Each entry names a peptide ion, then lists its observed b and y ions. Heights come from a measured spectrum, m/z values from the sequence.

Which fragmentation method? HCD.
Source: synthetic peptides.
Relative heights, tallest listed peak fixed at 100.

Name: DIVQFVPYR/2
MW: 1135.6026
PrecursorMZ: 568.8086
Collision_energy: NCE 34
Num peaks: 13
175.119 16 y1
229.118 67 b2
267.655 1 y4++
328.187 11 b3
338.182 3 y2
405.219 1 y6++
435.235 63 y3
456.245 3 b4
534.303 38 y4
603.314 3 b5
681.372 100 y5
809.430 83 y6
908.499 46 y7

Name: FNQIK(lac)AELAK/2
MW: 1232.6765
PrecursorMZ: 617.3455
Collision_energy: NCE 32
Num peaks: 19
147.113 100 y1
218.150 35 y2
262.119 53 b2
266.160 4 y5++
352.192 2 b5++
366.219 8 y6++
387.711 21 b6++
390.177 33 b3
422.761 3 y7++
460.277 21 y4
503.261 3 b4
531.314 34 y5
703.377 3 b5
731.430 86 y6
844.514 76 y7
972.572 37 y8
1016.541 2 b8
1086.615 9 y9
1087.578 1 b9

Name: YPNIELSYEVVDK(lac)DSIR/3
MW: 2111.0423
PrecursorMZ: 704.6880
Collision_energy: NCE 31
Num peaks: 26
175.119 100 y1
261.123 3 b2
288.203 17 y2
345.693 11 y5++
375.166 2 b3
375.235 7 y3
452.740 3 y7++
488.250 8 b4
490.262 19 y4
502.275 11 y8++
566.796 2 y9++
617.293 6 b5
648.328 6 y10++
730.377 9 b6
805.405 61 y6
817.409 16 b7
869.449 1 y14++
904.473 28 y7
969.473 1 b16++
980.472 8 b8
1003.542 21 y8
1109.515 8 b9
1132.584 1 y9
1208.583 5 b10
1295.648 1 y10
1422.679 1 b12

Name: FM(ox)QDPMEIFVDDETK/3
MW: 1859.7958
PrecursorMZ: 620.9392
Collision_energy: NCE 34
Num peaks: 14
147.113 76 y1
248.160 31 y2
295.111 32 b2
492.230 30 y4
538.197 65 b4
607.257 100 y5
635.249 30 b5
706.325 88 y6
766.290 25 b6
853.394 96 y7
895.332 40 b7
966.478 33 y8
1008.417 17 b8
1095.520 19 y9

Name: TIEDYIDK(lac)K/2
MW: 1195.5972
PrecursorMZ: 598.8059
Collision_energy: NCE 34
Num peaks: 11
147.113 85 y1
215.139 65 b2
347.229 100 y2
459.209 10 b4
462.256 44 y3
525.753 10 b8++
548.282 8 y8++
575.340 14 y4
738.403 67 y5
853.430 30 y6
982.473 78 y7

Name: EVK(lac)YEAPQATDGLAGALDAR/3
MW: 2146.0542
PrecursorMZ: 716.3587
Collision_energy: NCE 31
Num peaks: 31
175.119 41 y1
181.095 9 y3++
229.118 32 b2
246.156 75 y2
273.156 9 y5++
337.185 4 y7++
361.183 12 y3
429.234 20 b3
474.267 14 y4
530.275 8 y11++
544.767 1 b9++
592.298 6 b4
602.326 100 y6
629.823 4 y13++
673.363 70 y7
678.349 5 y14++
681.315 4 b12++
737.857 1 b13++
773.375 4 b14++
786.447 16 y8
792.377 29 b6
837.404 40 b16++
843.468 32 y9
958.495 16 y10
1009.513 2 y19++
1059.543 25 y11
1088.526 4 b9
1130.580 12 y12
1189.573 1 b10
1355.691 1 y14
1426.729 1 y15

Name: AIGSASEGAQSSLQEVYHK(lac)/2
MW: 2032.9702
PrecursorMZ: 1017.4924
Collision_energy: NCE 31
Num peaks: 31
110.071 8 Imm-H
185.128 33 b2
219.134 14 y1
242.150 16 b3
329.182 21 b4
356.193 44 y2
400.219 9 b5
487.251 7 b6
519.256 50 y3
618.325 29 y4
673.315 5 b8
681.338 3 y11++
744.352 3 b9
747.367 30 y5
817.886 4 y14++
853.405 2 y15++
872.411 9 b10
875.426 14 y6
925.432 26 y17++
959.443 11 b11
981.974 1 y18++
988.510 33 y7
1075.542 53 y8
1162.574 100 y9
1290.632 44 y10
1361.670 26 y11
1416.660 4 b15
1418.691 47 y12
1547.734 28 y13
1634.766 39 y14
1705.803 16 y15

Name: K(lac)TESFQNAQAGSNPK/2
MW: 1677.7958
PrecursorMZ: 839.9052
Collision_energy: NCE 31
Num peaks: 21
147.113 45 y1
244.166 72 y2
302.171 66 b2
358.208 19 y3
431.214 73 b3
445.241 9 y4
502.262 13 y5
518.246 15 b4
573.299 35 y6
581.286 20 y11++
689.323 4 y13++
701.358 39 y7
772.395 53 y8
793.373 17 b6
886.438 70 y9
978.453 17 b8
1014.496 10 y10
1161.565 19 y11
1248.597 100 y12
1377.639 53 y13
1478.687 31 y14

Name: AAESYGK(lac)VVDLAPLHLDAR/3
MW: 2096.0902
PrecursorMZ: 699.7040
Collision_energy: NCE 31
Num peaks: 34
143.081 100 b2
175.119 17 y1
181.095 3 y3++
246.156 73 y2
272.124 28 b3
306.167 5 y5++
359.156 23 b4
361.183 12 y3
362.709 1 y6++
411.235 42 y7++
446.754 14 y8++
474.267 8 y4
503.296 6 y9++
560.809 4 y10++
603.306 8 b11++
610.343 26 y11++
611.326 30 y5
638.825 2 b12++
659.878 14 y12++
724.410 3 y6
759.936 2 y13++
779.357 9 b7
788.446 19 y14++
821.463 93 y7
869.978 11 y15++
892.500 50 y8
913.494 2 y16++
978.015 2 y17++
1005.584 24 y9
1120.611 41 y10
1205.605 1 b11
1219.679 26 y11
1318.748 13 y12
1575.885 5 y14